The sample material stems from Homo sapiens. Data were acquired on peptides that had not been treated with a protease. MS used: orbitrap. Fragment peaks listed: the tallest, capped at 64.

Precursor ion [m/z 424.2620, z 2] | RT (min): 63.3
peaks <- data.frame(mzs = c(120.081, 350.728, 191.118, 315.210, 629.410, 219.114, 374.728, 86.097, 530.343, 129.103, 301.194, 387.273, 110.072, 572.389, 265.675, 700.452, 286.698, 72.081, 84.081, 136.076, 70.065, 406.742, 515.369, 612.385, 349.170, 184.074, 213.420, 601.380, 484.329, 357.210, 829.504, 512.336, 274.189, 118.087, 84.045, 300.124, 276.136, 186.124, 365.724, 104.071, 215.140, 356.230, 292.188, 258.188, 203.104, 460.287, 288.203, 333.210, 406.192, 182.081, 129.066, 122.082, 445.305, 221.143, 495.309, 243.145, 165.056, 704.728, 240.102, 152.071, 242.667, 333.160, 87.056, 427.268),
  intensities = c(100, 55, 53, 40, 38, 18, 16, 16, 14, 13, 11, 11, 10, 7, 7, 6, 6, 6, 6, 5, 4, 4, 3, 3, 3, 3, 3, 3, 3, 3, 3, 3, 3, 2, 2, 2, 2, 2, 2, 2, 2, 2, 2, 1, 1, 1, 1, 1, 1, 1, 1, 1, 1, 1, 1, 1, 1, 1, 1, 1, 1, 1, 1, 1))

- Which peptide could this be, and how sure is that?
  FAGGKLRV
Reliability: 99%

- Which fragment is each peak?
  72.081 is imm. V; 84.081 is imm. K-NH3; 86.097 is imm. L/I; 118.087 is y(1); 120.081 is imm. F; 129.066 is int AG; 186.124 is int GK; 191.118 is a(2); 219.114 is b(2); 243.145 is int GGK; 258.188 is y(4)^2; 274.189 is y(2); 276.136 is b(3); 286.698 is y(5)^2; 315.210 is y(6)^2; 333.160 is b(4); 350.728 is y(7)^2; 356.230 is int GGKL; 357.210 is b(7)-NH3^2; 365.724 is b(7)^2; 387.273 is y(3); 515.369 is y(4); 572.389 is y(5); 612.385 is y(6)-NH3; 629.410 is y(6); 700.452 is y(7)